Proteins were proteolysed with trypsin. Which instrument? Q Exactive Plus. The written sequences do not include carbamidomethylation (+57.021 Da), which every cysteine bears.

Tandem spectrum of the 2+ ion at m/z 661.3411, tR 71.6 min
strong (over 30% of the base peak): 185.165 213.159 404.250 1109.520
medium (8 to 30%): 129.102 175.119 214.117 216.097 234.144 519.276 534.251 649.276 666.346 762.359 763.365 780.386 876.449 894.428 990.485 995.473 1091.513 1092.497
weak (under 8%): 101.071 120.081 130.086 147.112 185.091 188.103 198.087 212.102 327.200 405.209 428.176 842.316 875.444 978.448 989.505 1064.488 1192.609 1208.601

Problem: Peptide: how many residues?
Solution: Number of residues: 12.

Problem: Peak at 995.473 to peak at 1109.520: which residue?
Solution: Here the gap is 114.047, a match for asparagine (N) with its residue mass of 114.043.

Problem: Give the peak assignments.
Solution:
- y1, 147.112
- y2, 234.144
- y4, 404.250
- y5, 519.276
- y6, 666.346
- y7, 780.386
- y8, 894.428
- y9, 995.473
- y10, 1109.520
- b2, 213.159
- b3, 327.200
- y1-H2O, 129.102
- y1-NH3, 130.086
- y7-NH3, 763.365
- y9-NH3, 978.448
- y10-H2O, 1091.513
- y10-NH3, 1092.497
- a2, 185.165
- int NT-CO, 188.103
- int NT-H2O, 198.087
- int VN, 214.117
- int NT, 216.097
- imm. F, 120.081

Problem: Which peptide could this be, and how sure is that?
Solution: IVNTNNFDGLSK (confident, 99%)
Probable second peptide in the scan: GATTNLLDETER [z=2] - y1 175.119, y3 405.209, y4 534.251, y5 649.276, y6 762.359, y7 875.444